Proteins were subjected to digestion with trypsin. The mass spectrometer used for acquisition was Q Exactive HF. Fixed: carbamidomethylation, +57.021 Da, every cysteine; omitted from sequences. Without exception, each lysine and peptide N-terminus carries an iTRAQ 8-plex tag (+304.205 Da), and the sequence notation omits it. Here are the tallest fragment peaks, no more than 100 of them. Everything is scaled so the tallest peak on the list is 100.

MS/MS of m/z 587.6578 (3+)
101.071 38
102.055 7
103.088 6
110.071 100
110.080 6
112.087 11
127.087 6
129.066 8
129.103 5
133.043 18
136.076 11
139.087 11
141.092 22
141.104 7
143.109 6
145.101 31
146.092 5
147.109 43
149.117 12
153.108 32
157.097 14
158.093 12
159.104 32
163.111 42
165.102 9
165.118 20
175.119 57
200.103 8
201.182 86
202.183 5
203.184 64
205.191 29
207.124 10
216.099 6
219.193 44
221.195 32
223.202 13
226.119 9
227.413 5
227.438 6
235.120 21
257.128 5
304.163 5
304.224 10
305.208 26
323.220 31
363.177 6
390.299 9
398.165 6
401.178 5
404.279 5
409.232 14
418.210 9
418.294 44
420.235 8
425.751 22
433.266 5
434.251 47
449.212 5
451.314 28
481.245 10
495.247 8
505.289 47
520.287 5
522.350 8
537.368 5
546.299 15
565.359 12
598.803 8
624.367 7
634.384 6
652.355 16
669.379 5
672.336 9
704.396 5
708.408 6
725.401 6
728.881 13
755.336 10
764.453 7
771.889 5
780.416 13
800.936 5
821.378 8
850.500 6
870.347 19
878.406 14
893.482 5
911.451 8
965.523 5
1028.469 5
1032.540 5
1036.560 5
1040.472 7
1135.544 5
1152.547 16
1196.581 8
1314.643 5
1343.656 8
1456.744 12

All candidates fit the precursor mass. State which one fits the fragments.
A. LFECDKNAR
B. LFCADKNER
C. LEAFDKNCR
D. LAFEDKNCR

Option B: LFCADKNER.

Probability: 0.99
Fragment ions: 102.055 -> imm E, 112.087 -> imm R-NH3, 133.043 -> imm C(cam), 158.093 -> y1-NH3, 175.119 -> y1, 304.163 -> y2, 305.208 -> whole tag, 390.299 -> a1, 401.178 -> y3-NH3, 418.210 -> y3, 418.294 -> b1, 425.751 -> y4++, 537.368 -> a2, 565.359 -> b2, 598.803 -> y7++, 672.336 -> y8++, 725.401 -> b3, 850.500 -> y4, 911.451 -> b5, 965.523 -> y5, 1036.560 -> y6, 1196.581 -> y7, 1343.656 -> y8